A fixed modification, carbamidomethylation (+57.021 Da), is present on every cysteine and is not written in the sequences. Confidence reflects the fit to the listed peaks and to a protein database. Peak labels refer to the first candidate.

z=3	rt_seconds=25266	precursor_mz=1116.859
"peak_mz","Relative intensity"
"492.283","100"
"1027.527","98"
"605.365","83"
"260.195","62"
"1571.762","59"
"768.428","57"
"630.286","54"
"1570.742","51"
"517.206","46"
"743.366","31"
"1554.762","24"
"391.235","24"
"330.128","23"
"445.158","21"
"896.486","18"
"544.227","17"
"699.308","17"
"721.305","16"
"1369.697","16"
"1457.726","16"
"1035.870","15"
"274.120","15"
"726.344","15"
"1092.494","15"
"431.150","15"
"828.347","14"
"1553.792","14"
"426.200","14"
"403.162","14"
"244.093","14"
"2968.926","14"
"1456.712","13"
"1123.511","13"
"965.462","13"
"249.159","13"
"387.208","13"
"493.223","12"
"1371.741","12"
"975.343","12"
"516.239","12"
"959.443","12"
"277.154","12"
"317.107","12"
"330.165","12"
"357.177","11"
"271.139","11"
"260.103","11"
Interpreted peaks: 244.093 internal NE; 249.159 internal YI-CO; 260.103 internal MQ; 260.195 y2+; 274.120 internal CL; 277.154 internal YI; 317.107 internal NSD; 330.128 internal DVD; 330.165 internal LSE; 357.177 b3+; 391.235 y3+; 403.162 internal ECL; 431.150 internal NSDN; 492.283 y4+; 493.223 internal LSEY; 517.206 b4+; 605.365 y5+; 630.286 b5+; 726.344 b6-NH3+; 743.366 b6+; 768.428 y6+; 896.486 y7+; 959.443 b8+; 1027.527 y8+; 1456.712 y12+; 1457.726 y12+ M+1; 1570.742 y13+
Top hit: INECLLSEYIDVDDVNSDNIMQYITMLK, probability 99%
Molecular formula: C144H230N34O51S3; Monoisotopic mass: 3347.5611 Da; Bonds covered: 14 of 27; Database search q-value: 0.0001; Protein match: Ras-GAP domain-containing protein (TRIADDRAFT_37304, B3RR54); Residues: 373-400; Observed mass: 3347.555 Da

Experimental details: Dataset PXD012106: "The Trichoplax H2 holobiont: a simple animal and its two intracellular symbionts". Sampled organism(s): Trichoplax sp. H2. FASP digestion of pooled Trichoplax (10 or 30 animals), 0.8-3 ug peptide, nanoLC 75 cm C18 column with 460 min gradient, Q Exactive Plus. Sample details: material: whole animals. Protease for the digest: trypsin. Spectra were acquired by HCD fragmentation.